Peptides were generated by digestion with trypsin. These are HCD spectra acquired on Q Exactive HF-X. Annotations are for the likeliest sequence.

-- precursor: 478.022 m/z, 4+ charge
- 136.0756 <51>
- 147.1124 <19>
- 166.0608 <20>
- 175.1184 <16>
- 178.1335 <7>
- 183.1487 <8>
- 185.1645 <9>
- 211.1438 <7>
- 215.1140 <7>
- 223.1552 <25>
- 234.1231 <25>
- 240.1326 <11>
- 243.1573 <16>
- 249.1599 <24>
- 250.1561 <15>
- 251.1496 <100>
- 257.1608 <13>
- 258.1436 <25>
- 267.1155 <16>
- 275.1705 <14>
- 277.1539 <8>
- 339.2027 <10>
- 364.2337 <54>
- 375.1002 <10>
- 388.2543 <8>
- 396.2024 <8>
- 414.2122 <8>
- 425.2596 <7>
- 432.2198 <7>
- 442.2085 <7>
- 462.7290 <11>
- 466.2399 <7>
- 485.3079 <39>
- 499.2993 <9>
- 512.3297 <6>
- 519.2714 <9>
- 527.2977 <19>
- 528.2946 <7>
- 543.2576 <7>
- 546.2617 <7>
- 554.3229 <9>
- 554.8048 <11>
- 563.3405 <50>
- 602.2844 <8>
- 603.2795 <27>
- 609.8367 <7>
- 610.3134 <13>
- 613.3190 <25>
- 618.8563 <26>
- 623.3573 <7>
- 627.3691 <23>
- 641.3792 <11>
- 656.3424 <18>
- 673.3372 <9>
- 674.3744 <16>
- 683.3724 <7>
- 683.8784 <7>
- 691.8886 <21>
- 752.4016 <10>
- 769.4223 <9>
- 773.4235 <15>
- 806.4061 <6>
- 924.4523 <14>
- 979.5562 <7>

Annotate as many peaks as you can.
{"y1+ +K": 147.11, "y2+ +Q": 275.17, "y3+ +L": 388.25, "y4+ +P": 485.31, "y4++": 243.16, "y10++": 563.34, "y11++ +Q": 627.37, "y12++ +E": 691.89, "y13++ +Y": 773.42, "b2+ +LH": 251.15, "b3+ +L": 364.23, "b4+ +Y": 527.30, "b5+ +E": 656.34, "y2-H2O+": 257.16, "y2-NH3+": 258.14, "y11-NH3++": 618.86, "y12-NH3++": 683.37, "b13-H2O++": 752.40, "a2+": 223.16, "a4+": 499.30, "internal PL-CO": 183.15, "internal PL": 211.14, "internal LY-CO": 249.16, "internal LY": 277.15, "internal PLQ": 339.20, "internal HLY": 414.21, "internal HLYE": 543.26, "Imm-Y": 136.08, "y12-NH3++ iso1": 683.88}

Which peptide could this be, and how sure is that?
1. LHLYEQGGRLKEPLQK 99%

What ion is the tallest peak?
The peak at m/z 251.1496 is b2+: the first 2 residues (LH), charge 1+.

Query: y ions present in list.
y1, y2, y3, y4, y10, y11, y12 and y13.